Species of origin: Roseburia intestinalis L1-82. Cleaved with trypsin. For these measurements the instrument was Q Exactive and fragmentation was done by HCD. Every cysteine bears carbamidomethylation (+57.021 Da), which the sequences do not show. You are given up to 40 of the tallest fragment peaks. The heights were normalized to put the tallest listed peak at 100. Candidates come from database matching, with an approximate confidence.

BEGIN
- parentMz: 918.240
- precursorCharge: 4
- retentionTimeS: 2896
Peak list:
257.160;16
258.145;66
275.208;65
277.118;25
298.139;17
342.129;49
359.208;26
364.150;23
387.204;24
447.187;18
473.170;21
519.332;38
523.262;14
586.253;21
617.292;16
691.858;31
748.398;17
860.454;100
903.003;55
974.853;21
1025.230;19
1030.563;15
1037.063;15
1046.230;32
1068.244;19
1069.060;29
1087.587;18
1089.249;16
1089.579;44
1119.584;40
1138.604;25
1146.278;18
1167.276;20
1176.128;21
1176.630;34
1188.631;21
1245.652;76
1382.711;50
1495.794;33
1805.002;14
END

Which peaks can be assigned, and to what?
275.21 = y2 +KK, 519.33 = y4 +MI, 860.45 = y7 +PED, 1030.56 = y9 +GI, 1188.63 = y11 +GT, 1245.65 = y12 +G, 1382.71 = y13 +H, 691.86 = y13(2+), 1495.79 = y14 +L, 1805.00 = y17 +PLV, 903.00 = y17(2+), 1069.06 = y20(2+) +GQM[+15.9949], 1119.58 = y21(2+) +T, 1176.13 = y22(2+) +L, 974.85 = y27(3+), 1046.23 = y29(3+) +TL, 1089.25 = y30(3+) +E, 1167.28 = y32(3+) +SF, 258.15 = b3 +GLS, 1037.06 = y20-CH4SO(2+), 1087.59 = y21-CH4SO(2+), 387.20 = b4-H2O, 617.29 = b6-H2O, 257.16 = int. QK, 277.12 = int. FE, 342.13 = int. PED, 364.15 = int. SFE, 473.17 = int. PEDM, 586.25 = int. PEDMI, 1089.58 = y30(3+) isotope, 1176.63 = y22(2+) isotope

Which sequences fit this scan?
GLSFETLDSIQKLTGQM[+15.9949]PLVLHGGTGIPEDMIKK
Certainty: confident, 99%
Lower-ranked matches: -

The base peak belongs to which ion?
The peak at m/z 860.454 is assigned to y7, which represents the last 7 residues (PEDMIKK), charge 1+.